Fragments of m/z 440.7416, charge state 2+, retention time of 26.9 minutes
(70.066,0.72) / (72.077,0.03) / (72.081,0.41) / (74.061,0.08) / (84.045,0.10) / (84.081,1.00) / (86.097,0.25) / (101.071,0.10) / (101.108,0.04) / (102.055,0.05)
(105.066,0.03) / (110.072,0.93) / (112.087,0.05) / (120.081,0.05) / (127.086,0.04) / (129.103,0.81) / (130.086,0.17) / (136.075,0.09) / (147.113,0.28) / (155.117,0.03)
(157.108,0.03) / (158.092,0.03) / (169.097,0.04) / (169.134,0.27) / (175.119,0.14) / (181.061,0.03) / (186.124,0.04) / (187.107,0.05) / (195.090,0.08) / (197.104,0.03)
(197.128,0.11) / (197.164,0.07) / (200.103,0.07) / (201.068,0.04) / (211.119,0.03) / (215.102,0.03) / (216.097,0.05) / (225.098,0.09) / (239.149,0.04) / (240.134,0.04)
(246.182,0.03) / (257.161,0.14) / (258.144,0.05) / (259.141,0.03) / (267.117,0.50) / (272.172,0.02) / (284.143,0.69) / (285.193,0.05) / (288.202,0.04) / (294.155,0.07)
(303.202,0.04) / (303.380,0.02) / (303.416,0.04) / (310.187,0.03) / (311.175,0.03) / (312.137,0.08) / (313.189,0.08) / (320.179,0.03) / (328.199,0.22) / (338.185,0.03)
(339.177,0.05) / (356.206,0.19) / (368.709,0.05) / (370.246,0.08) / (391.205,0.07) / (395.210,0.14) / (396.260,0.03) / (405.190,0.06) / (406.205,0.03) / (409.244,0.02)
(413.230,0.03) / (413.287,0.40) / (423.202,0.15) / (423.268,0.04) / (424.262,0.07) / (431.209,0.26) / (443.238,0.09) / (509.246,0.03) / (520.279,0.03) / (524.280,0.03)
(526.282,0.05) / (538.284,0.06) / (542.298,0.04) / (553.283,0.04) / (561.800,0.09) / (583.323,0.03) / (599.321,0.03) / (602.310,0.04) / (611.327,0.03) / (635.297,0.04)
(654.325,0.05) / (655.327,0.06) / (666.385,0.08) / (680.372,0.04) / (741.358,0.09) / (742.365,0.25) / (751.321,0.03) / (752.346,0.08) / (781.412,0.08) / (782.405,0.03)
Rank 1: VDKEYVK (confidence 90%)
Molecular formula: C40H65N9O13 | Theoretical neutral mass: 879.4702 Da | Share of listed intensity explained: 29% | Backbone bonds with an ion: 6 of 6 | Source protein: Sphingosine-1-phosphate lyase 1 (SGPL1, O95470) | Position in protein: 108-114 | Species: Homo sapiens | Order not fixed by the main ion series: none
What each peak is: 72.081 imm V, 84.045 imm E-H2O, 84.081 imm K-NH3, 101.108 imm K, 102.055 imm E, 129.103 y1-H2O, 130.086 y1-NH3, 136.075 imm Y, 147.113 y1, 187.107 a2, 215.102 b2, 246.182 y2, 391.205 y6++, 409.244 y3, 520.279 y4-H2O, 538.284 y4, 635.297 b5, 666.385 y5, 781.412 y6

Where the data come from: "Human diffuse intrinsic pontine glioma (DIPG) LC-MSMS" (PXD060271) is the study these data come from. Organism(s): Homo sapiens. Digestion enzyme: trypsin. The peptide ions were fragmented by HCD; the mass spectrometer was Q Exactive HF.